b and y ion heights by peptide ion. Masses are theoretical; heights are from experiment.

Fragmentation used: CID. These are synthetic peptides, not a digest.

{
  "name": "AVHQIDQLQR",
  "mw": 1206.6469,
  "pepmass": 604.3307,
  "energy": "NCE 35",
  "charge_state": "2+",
  "mz": [171.113, 175.119, 275.161, 303.178, 308.172, 330.177, 386.719, 416.262, 436.230, 450.749, 517.275, 519.278, 544.320, 549.314, 568.812, 659.347, 664.341, 772.431, 792.400, 900.490, 905.484, 1033.542, 1037.549, 1136.617],
  "intensity": [1, 1, 1, 3, 9, 1, 1, 3, 10, 1, 1, 100, 16, 11, 4, 19, 10, 24, 3, 26, 3, 4, 3, 1],
  "assignment": ["b2", "y1", "b5^2", "y2", "b3", "y5^2", "y6^2", "y3", "b4", "y7^2", "b9^2", "y8^2", "y4", "b5", "y9^2", "y5", "b6", "y6", "b7", "y7", "b8", "b9", "y8", "y9"]
}

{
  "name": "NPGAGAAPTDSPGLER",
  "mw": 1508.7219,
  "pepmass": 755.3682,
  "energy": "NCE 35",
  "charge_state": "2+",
  "mz": [212.103, 269.124, 304.162, 340.162, 397.183, 417.246, 468.220, 474.267, 486.243, 521.762, 539.257, 557.280, 571.320, 585.791, 621.310, 636.310, 649.820, 658.352, 698.347, 737.358, 773.379, 852.385, 874.427, 939.417, 971.479, 1036.469, 1042.516, 1093.491, 1113.553, 1170.575, 1206.575, 1241.612, 1298.634, 1335.618, 1395.686],
  "intensity": [1, 1, 1, 3, 2, 1, 7, 1, 2, 3, 26, 1, 7, 1, 2, 1, 6, 16, 36, 8, 2, 7, 2, 3, 100, 1, 31, 1, 7, 19, 1, 5, 2, 1, 1],
  "assignment": ["b2", "b3", "y2", "b4", "b5", "y3", "b6", "y4", "y9^2", "y10^2", "b7", "y11^2", "y5", "y12^2", "y13^2", "b8", "y14^2", "y6", "y15^2", "b9", "y7", "b10", "y8", "b11", "y9", "b12", "y10", "b13", "y11", "y12", "b14", "y13", "y14", "b15", "y15"]
}

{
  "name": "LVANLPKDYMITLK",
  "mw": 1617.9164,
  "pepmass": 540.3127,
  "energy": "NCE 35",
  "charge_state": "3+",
  "mz": [181.126, 213.160, 237.668, 260.197, 284.197, 303.188, 361.245, 368.739, 384.720, 398.240, 426.253, 442.233, 474.329, 506.281, 507.785, 511.324, 554.807, 573.305, 605.369, 608.377, 611.349, 629.847, 668.371, 680.371, 703.889, 736.472, 753.423, 768.432, 851.499, 883.459, 1011.554, 1014.562, 1108.607, 1145.602, 1258.686],
  "intensity": [1, 9, 1, 1, 1, 1, 1, 1, 1, 1, 1, 1, 2, 1, 1, 1, 3, 1, 1, 1, 2, 1, 7, 1, 100, 1, 21, 1, 1, 1, 1, 1, 1, 1, 1],
  "assignment": ["y3^2", "b2", "y4^2", "y2", "b3", "y5^2", "y3", "b7^2", "y6^2", "b4", "b8^2", "y7^2", "y4", "y8^2", "b9^2", "b5", "y9^2", "b10^2", "y5", "b6", "y10^2", "b11^2", "y11^2", "b12^2", "y12^2", "b7", "y13^2", "y6", "b8", "y7", "y8", "b9", "y9", "b10", "b11"]
}

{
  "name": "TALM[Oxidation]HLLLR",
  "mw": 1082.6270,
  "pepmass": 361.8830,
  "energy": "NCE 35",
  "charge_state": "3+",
  "mz": [144.605, 173.092, 175.119, 201.147, 257.689, 285.639, 286.176, 288.203, 326.219, 342.181, 398.723, 399.736, 401.287, 433.212, 456.278, 491.797, 514.371, 570.270, 651.430, 683.354, 796.439, 798.465, 909.523],
  "intensity": [1, 72, 4, 1, 6, 4, 5, 11, 16, 8, 4, 55, 24, 1, 6, 100, 9, 6, 19, 1, 1, 1, 1],
  "assignment": ["y2^2", "b2", "y1", "y3^2", "y4^2", "b5^2", "b3", "y2", "y5^2", "b6^2", "b7^2", "y6^2", "y3", "b4", "y7^2", "y8^2", "y4", "b5", "y5", "b6", "b7", "y6", "b8"]
}

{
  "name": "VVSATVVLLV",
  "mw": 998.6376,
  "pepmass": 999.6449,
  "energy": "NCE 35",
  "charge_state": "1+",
  "mz": [344.254, 357.213, 443.323, 458.261, 542.391, 557.329, 643.439, 656.398, 714.476, 769.482, 882.566, 900.576],
  "intensity": [1, 1, 1, 2, 1, 4, 1, 8, 1, 22, 100, 5],
  "assignment": ["y3", "b4", "y4", "b5", "y5", "b6", "y6", "b7", "y7", "b8", "b9", "y9"]
}

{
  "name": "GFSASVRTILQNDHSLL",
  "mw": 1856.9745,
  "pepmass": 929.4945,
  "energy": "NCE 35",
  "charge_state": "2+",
  "mz": [292.129, 332.218, 363.166, 450.198, 460.253, 469.277, 470.248, 549.267, 577.314, 584.304, 655.365, 695.360, 698.347, 705.368, 748.415, 763.889, 806.416, 807.405, 826.405, 827.450, 863.947, 900.984, 919.500, 939.489, 1032.584, 1052.573, 1153.621, 1160.642, 1274.685, 1309.722, 1389.712, 1408.791, 1495.823, 1526.771, 1566.860, 1613.803, 1653.892],
  "intensity": [1, 1, 1, 3, 1, 8, 2, 4, 2, 4, 6, 8, 9, 10, 5, 43, 11, 100, 11, 13, 99, 39, 28, 6, 25, 3, 3, 27, 11, 3, 27, 3, 2, 4, 1, 1, 1],
  "assignment": ["b3", "y3", "b4", "b5", "b9^2", "y4", "y8^2", "b6", "y10^2", "y5", "y11^2", "b13^2", "y6", "b7", "y13^2", "b14^2", "b8", "b15^2", "y7", "y15^2", "b16^2", "y16^2", "b9", "y8", "b10", "y9", "y10", "b11", "b12", "y11", "b13", "y12", "y13", "b14", "y14", "b15", "y15"]
}

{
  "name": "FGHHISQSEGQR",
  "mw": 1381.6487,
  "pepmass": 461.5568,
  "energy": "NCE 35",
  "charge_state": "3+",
  "mz": [152.092, 175.119, 180.603, 205.097, 240.111, 245.124, 288.640, 296.653, 303.178, 340.169, 342.156, 352.670, 360.199, 396.186, 404.198, 447.714, 452.728, 479.215, 489.242, 512.236, 521.257, 540.747, 576.274, 589.787, 592.299, 604.776, 618.297, 679.331, 704.332, 791.364, 807.390, 894.422, 904.448, 1023.464, 1041.507],
  "intensity": [1, 6, 1, 6, 1, 1, 5, 14, 6, 33, 5, 9, 87, 24, 41, 38, 20, 16, 64, 55, 15, 2, 100, 31, 25, 4, 26, 12, 17, 11, 6, 2, 2, 1, 1],
  "assignment": ["y2^2", "y1", "y3^2", "b2", "b4^2", "y4^2", "y5^2", "b5^2", "y2", "b6^2", "b3", "y6^2", "y3", "y7^2", "b7^2", "b8^2", "y8^2", "b4", "y4", "b9^2", "y9^2", "b10^2", "y5", "y10^2", "b5", "b11^2", "y11^2", "b6", "y6", "y7", "b7", "b8", "y8", "b9", "y9"]
}

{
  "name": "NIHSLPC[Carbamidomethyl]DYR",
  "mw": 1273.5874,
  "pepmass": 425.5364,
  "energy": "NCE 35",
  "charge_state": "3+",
  "mz": [175.119, 183.100, 227.108, 228.134, 283.158, 307.124, 331.685, 338.182, 355.650, 365.193, 411.700, 412.192, 452.225, 453.209, 455.708, 469.213, 524.237, 565.309, 580.779, 613.240, 662.362, 710.293, 822.393, 823.377, 910.409],
  "intensity": [1, 1, 7, 2, 3, 1, 8, 12, 100, 1, 13, 13, 2, 19, 1, 8, 8, 23, 1, 10, 1, 9, 1, 1, 1],
  "assignment": ["y1", "b3^2", "y3^2", "b2", "b5^2", "y4^2", "b6^2", "y2", "y5^2", "b3", "b7^2", "y6^2", "b4", "y3", "y7^2", "b8^2", "y8^2", "b5", "y9^2", "y4", "b6", "y5", "b7", "y6", "y7"]
}

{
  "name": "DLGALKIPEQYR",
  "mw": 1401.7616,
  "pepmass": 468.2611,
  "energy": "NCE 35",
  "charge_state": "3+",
  "mz": [175.119, 229.118, 233.624, 286.140, 298.145, 299.682, 338.182, 346.672, 356.224, 357.177, 403.214, 404.750, 466.241, 467.261, 523.803, 533.301, 559.322, 587.833, 595.283, 598.356, 614.832, 692.336, 711.440, 805.420, 808.493, 937.535],
  "intensity": [1, 9, 1, 2, 1, 1, 1, 10, 1, 4, 1, 1, 1, 1, 10, 1, 3, 100, 1, 1, 1, 3, 3, 1, 1, 1],
  "assignment": ["y1", "b2", "y3^2", "b3", "y4^2", "b6^2", "y2", "y5^2", "b7^2", "b4", "y6^2", "b8^2", "y3", "y7^2", "y8^2", "b10^2", "y9^2", "y10^2", "y4", "b6", "b11^2", "y5", "b7", "y6", "b8", "b9"]
}

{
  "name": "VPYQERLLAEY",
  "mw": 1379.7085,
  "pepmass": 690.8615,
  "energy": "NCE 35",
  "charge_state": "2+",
  "mz": [197.128, 311.124, 360.192, 382.161, 387.201, 443.743, 447.240, 488.250, 495.245, 500.285, 511.269, 535.803, 592.801, 600.325, 608.329, 617.293, 641.327, 764.430, 773.394, 886.478, 893.473, 999.562, 1021.531, 1070.599, 1184.595, 1199.642, 1281.647],
  "intensity": [4, 5, 4, 12, 1, 1, 1, 6, 6, 10, 3, 12, 7, 100, 2, 7, 85, 10, 5, 12, 17, 44, 12, 34, 15, 8, 4],
  "assignment": ["b2", "y2", "b3", "y3", "b6^2", "b7^2", "y7^2", "b4", "y4", "b8^2", "y8^2", "b9^2", "y9^2", "b10^2", "y5", "b5", "y10^2", "y6", "b6", "b7", "y7", "b8", "y8", "b9", "y9", "b10", "y10"]
}